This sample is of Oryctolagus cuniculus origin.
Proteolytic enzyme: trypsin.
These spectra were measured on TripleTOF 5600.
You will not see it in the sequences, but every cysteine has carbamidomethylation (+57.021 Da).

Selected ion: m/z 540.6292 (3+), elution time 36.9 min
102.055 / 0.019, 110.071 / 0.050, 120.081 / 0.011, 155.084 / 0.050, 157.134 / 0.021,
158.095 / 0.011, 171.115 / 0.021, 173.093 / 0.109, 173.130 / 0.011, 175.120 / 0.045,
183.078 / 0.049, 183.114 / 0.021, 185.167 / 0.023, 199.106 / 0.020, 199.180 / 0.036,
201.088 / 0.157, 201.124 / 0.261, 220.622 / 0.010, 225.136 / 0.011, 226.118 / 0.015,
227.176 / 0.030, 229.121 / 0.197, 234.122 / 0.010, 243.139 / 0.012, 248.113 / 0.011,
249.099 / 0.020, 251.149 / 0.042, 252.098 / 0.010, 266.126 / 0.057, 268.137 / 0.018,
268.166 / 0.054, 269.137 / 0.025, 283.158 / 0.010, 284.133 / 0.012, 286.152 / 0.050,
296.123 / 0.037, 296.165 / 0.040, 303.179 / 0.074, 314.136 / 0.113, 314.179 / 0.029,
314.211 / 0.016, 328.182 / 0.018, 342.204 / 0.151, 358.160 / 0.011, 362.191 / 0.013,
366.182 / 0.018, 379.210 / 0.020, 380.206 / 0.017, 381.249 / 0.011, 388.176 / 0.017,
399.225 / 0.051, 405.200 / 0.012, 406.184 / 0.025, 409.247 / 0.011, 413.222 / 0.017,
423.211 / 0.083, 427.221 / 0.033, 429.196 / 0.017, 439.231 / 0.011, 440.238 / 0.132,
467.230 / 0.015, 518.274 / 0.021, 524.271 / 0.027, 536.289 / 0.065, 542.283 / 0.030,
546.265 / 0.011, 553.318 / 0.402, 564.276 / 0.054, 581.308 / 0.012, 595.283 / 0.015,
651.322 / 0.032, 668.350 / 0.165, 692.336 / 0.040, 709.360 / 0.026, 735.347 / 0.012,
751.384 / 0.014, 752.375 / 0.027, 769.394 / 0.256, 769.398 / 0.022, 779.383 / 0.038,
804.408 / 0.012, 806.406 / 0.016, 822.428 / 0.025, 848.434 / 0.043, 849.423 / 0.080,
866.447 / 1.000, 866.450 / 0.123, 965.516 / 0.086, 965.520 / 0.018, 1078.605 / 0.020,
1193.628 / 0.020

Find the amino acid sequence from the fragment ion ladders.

Since the precursor at m/z 540.6292 has charge 3+, its neutral mass is 1618.866 Da.

y ladder, starting at 19.018 for water plus a proton, read from the C-terminus:
y1 175.120: +156.102 = R
y2 303.179: +128.059 = Q
y3 440.238: +137.059 = H
y4 553.318: +113.080 = L/I
y5 668.350: +115.032 = D
y6 769.394: +101.044 = T
y7 866.447: +97.053 = P
y8 965.516: +99.069 = V
y9 1078.605: +113.089 = L/I
y10 1193.628: +115.023 = D
Remaining mass between the last y ion and MH+: 426.25 = a gap, not read here

The b series goes from the N-terminus, and its starting value is a proton (1.007):
b2 201.088: +200.081 = a gap that may be A + E (this step gives no order)
b(n) 542.283: +341.195 = a gap, not read here

The complement of y 1193.628 lies 226.16 from b 201.088: perhaps L/I + L/I

What the steps support is {200.081}{226.16}DLVPTDLHQR; they leave the rest open. Any L could be I.

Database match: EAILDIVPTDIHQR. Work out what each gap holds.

- EA: calculated 200.080, observed 200.081
- IL: calculated 226.168, observed 226.16
The whole peptide comes to 1618.868 Da, against 1618.866 measured.

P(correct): 0.99
Annotated peaks: a1 = 102.055, H immonium = 110.071, y1-NH3 = 158.095, internal PT-CO = 171.115, a2 = 173.093, y1 = 175.120, b2-H2O = 183.078, internal PT = 199.106, internal IL-CO = 199.180, b2 = 201.088, internal LD-CO = 201.124, y3^2 = 220.622, internal IL = 227.176, internal LD = 229.121, internal IH = 251.149, internal HQ = 266.126, y2-NH3 = 286.152, internal PTD-H2O = 296.123, b3-H2O = 296.165, y2 = 303.179, internal PTD = 314.136, internal ILD = 342.204, internal IHQ = 379.210, b4-H2O = 409.247, y3-NH3 = 423.211, internal PTDI = 427.221, y3 = 440.238, b5-H2O = 524.271, y4-NH3 = 536.289, b5 = 542.283, y4 = 553.318, internal PTDIH = 564.276, y5-NH3 = 651.322, y5 = 668.350, internal PTDIHQ = 692.336, y6-H2O = 751.384, y6-NH3 = 752.375, y6 = 769.394, y7-H2O = 848.434, y7-NH3 = 849.423, y7 = 866.447, y8 = 965.516, y9 = 1078.605, y10 = 1193.628